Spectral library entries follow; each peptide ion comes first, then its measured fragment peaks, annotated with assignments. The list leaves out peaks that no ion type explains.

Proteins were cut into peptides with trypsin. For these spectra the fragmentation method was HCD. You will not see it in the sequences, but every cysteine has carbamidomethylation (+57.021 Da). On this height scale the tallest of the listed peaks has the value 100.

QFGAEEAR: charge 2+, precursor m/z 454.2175
-----
	779.367 = 16 "y7"
	644.267 = 6 "b6-H2O"
	632.299 = 100 "y6"
	575.277 = 15 "y5"
	515.224 = 4 "b5-H2O"
	504.241 = 41 "y4"
	486.230 = 11 "y4-H2O"
	445.211 = 50 "precursor-H2O^2"
	387.166 = 4 "b4-NH3"
	375.198 = 25 "y3"
	316.129 = 11 "b3-NH3"
	259.107 = 21 "b2-NH3"
	258.124 = 9 "b2-H2O"
	248.139 = 15 "a2"
	246.156 = 36 "y2"
	229.129 = 7 "y2-NH3"
	175.119 = 42 "y1"
	158.092 = 7 "y1-NH3"
	120.081 = 30 "F immonium"
	102.055 = 4 "E immonium"
	101.071 = 13 "a1"
-----
Match confidence: very high

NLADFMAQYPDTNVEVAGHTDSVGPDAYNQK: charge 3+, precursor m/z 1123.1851
-----
	1787.816 = 28 "y17"
	1658.774 = 24 "y16"
	1559.705 = 71 "y15"
	1488.668 = 62 "y14"
	1431.646 = 19 "y13"
	1294.589 = 43 "y12"
	1193.548 = 30 "y11"
	1078.515 = 54 "y10"
	1051.491 = 21 "y20^2"
	991.483 = 16 "y9"
	892.415 = 100 "y8"
	835.394 = 30 "y7"
	623.314 = 64 "y5"
	552.278 = 22 "y4"
	465.180 = 14 "internal-ADFM"
	414.198 = 27 "b4"
	389.214 = 37 "y3"
	331.143 = 17 "internal-MAQ"
	300.155 = 39 "internal-LAD"
-----
Match confidence: high

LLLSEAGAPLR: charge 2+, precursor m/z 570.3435
-----
	913.509 = 95 "y9"
	800.425 = 100 "y8"
	713.393 = 34 "y7"
	584.351 = 47 "y6"
	513.314 = 39 "y5"
	385.256 = 14 "y3"
	227.175 = 67 "b2"
	199.180 = 63 "a2"
	175.119 = 11 "y1"
-----
Match confidence: very high